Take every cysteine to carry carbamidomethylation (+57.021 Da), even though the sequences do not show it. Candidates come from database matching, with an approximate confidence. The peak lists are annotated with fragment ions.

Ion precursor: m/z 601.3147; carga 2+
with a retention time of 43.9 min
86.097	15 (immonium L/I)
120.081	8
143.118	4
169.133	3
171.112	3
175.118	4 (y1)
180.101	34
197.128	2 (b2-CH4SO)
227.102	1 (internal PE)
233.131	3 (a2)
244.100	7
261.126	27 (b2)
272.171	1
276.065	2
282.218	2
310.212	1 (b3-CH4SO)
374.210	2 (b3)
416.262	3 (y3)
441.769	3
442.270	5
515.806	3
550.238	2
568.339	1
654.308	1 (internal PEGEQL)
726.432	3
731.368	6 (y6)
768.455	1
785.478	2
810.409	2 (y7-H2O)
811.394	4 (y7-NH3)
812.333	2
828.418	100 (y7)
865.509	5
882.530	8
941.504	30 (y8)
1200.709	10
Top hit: IM[+15.9949]IPEGEQLR (prob. 0.99)
Modified residues: oxidation on M2
Molecular formula: C51H88N14O17S
Precursor mass error: -2.0 ppm
Matched intensity: 65%
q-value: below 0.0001
Residues the ladder does not order: I1-M2, E5-E7, Q8-L9

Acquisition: The sample derives from Schistosoma mansoni. The sample: material: esophageal fragment of adult worm; time: adult, 45 days after mouse infection. The digestion used trypsin. Instrument used: Q Exactive HF.